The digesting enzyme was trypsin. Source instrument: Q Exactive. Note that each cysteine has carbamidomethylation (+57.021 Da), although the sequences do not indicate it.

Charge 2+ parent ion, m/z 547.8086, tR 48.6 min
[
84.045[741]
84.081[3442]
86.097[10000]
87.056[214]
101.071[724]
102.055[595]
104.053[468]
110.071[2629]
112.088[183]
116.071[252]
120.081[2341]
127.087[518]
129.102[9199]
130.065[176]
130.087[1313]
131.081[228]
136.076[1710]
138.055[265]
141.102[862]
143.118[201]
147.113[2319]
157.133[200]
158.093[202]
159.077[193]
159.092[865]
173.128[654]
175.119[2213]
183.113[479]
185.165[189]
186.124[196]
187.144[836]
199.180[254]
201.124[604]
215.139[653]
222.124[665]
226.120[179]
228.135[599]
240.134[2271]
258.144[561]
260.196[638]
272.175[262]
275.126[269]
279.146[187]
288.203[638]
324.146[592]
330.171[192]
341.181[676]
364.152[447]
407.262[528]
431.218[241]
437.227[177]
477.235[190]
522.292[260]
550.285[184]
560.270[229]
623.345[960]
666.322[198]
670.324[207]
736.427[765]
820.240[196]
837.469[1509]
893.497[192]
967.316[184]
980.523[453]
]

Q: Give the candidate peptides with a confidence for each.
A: EKTLTDFIK
Probability correct: 99%

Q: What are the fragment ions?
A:
147.113  y1
260.196  y2
407.262  y3
522.292  y4
623.345  y5
736.427  y6
837.469  y7
258.144  b2
129.102  y1-18
130.087  y1-17
240.134  b2-18
341.181  b3-18
102.055  a1
187.144  internal TL-28
215.139  internal TL
364.152  internal TDF
477.235  internal LTDF
84.045  imm E-18
84.081  imm K-17
86.097  imm L/I
120.081  imm F